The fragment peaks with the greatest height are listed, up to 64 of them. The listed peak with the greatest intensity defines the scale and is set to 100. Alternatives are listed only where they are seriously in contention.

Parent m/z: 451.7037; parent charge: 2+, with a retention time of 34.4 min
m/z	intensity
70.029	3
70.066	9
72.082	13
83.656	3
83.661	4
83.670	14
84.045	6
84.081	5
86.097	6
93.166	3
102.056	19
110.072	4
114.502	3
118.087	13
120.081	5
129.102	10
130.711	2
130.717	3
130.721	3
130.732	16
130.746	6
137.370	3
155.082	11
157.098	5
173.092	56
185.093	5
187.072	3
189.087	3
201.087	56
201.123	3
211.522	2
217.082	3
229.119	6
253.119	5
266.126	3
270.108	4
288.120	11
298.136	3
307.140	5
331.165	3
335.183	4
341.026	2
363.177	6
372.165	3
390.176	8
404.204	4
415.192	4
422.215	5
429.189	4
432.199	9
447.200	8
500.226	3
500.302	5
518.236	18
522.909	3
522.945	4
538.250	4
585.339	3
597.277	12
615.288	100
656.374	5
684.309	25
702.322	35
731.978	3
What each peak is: 70.066 (immonium P) | 84.045 (immonium E-H2O) | 102.056 (immonium E) | 110.072 (immonium H) | 120.081 (immonium F) | 157.098 (internal-SP-CO) | 173.092 (a2) | 185.093 (internal-SP) | 189.087 (internal-ES-CO) | 201.087 (b2) | 217.082 (internal-ES) | 253.119 (y2) | 266.126 (internal-AGH) | 270.108 (b3-H2O) | 288.120 (b3) | 363.177 (internal-PAGH) | 372.165 (y3-H2O) | 390.176 (y3) | 429.189 (y4-H2O) | 447.200 (y4) | 500.226 (y5-H2O) | 518.236 (y5) | 597.277 (y6-H2O) | 615.288 (y6) | 684.309 (y7-H2O) | 702.322 (y7)
Likeliest peptide: AESPAGHSF
ID confidence: 0.99
Calculated mass: 901.3930 Da | Precursor error: -0.2 ppm | Backbone bonds with an ion: 6 of 8 | Protein match: Sphingomyelin phosphodiesterase 4 (SMPD4, Q9NXE4) | Position in protein: 615-623 | Species: Homo sapiens | Neutral mass: 901.393 Da

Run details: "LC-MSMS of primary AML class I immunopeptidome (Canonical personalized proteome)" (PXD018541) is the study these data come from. Taxonomy: Homo sapiens. Experimental condition: material: xenograft tumor from NSG mouse; clinical group: acute myeloid leukemia; extract: MHC class I peptides. The peptides went into the measurement without being digested by a protease. Instrument = Q Exactive HF.